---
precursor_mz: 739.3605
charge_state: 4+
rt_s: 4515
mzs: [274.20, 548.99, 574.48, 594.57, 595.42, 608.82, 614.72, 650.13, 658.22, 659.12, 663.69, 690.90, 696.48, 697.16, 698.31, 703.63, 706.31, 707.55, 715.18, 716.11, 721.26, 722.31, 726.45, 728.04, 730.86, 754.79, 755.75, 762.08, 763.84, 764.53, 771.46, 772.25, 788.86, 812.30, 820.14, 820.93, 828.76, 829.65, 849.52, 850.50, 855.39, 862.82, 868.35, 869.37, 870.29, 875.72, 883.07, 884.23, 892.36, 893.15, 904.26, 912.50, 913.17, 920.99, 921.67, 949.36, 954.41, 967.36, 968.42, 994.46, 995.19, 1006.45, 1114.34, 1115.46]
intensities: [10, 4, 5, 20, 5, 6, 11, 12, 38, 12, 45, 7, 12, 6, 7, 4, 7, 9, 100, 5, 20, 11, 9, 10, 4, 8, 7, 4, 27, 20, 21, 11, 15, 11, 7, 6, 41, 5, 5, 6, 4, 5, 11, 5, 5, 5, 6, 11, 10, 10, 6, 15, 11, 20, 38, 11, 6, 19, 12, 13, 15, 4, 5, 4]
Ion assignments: y2 (274.20), y10^2 (594.57), y11^2 (658.22), y12^2 (715.18), y13^2 (771.46), y14^2 (828.76), y15^2 (892.36), y16^2 (920.99), y17^2 (994.46), y17^3 (663.69), y18^3 (696.48), y21^3 (812.30), b8 (868.35), b9 (967.36), b10 (1114.34), b13^2 (707.55), b14^2 (763.84), b7-H2O (721.26), b9-H2O (949.36), b13-H2O^2 (698.31), b7-H2O+i (722.31), b8+i (869.37), b9+i (968.42), b10+i (1115.46)
Top hit: SGTFQAFEVFGQNLLQNEHYASPDVR
Assignment confidence: 99%
Not ruled out: none in contention
Calculated mass: 2953.3995 Da | Matched intensity: 59% | Bond coverage: 11 of 25 | Observed mass: 2953.413 Da

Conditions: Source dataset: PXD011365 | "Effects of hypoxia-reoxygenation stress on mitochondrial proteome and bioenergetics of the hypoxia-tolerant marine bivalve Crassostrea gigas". Species: Magallana gigas. Recorded for this sample: material: gill mitochondria. Proteolytic enzyme: trypsin. Fragmentation was done with CID. The fragment scans are low resolution (about ±0.5 m/z).